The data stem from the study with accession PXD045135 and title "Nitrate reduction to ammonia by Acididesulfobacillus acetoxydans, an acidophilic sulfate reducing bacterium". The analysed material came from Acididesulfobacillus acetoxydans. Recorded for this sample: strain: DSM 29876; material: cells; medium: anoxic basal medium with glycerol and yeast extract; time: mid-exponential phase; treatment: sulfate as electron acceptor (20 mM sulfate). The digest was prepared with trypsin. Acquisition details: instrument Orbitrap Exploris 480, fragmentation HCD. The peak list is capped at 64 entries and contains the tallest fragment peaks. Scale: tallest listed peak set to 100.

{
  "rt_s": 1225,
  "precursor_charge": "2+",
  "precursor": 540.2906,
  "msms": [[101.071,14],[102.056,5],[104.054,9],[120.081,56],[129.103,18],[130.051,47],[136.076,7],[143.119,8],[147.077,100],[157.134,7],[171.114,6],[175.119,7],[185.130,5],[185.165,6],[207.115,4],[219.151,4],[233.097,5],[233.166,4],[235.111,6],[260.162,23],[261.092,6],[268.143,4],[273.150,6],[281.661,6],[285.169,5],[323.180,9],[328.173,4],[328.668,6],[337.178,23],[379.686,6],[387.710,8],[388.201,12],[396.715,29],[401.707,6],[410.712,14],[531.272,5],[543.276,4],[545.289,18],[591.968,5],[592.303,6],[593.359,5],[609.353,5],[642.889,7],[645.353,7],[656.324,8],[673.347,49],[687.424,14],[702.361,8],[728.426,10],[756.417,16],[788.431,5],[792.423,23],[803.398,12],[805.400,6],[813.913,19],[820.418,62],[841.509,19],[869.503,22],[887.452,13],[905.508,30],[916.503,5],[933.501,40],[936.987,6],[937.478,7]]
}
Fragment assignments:
a1+ 101.071
imm(M) 104.054
imm(F) 120.081
y1-NH3+ 130.051
y1+ 147.077
y2+ 260.162
b2-NH3+ 268.143
b4++ 273.150
b2+ 285.169
b5-H2O++ 328.173
b5-NH3++ 328.668
b5++ 337.178
b6-H2O++ 401.707
b6++ 410.712
b4+ 545.289
b5-CH4SO+ 609.353
a5+ 645.353
b5-NH3+ 656.324
b5+ 673.347
b6-CH4SO+ 756.417
a6+ 792.423
b6-NH3+ 803.398
b6+ 820.418
b7-CH4SO+ 869.503
a7+ 905.508
b7+ 933.501
Rank 1: QRLM[Oxidation]QFLQ - 99%
Modifications: oxidation on M4 | Molecular formula: C47H78N14O13S | Calculated mass: 1078.5594 Da | Error: +6.8 ppm | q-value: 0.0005 | From protein: Ferritin-related protein (DEACI_2869, A0A8S0XC94) | Organism: Acididesulfobacillus acetoxydans | Measured neutral mass: 1078.567 Da | Order not fixed by the main ion series: Q1-R2, L3-M4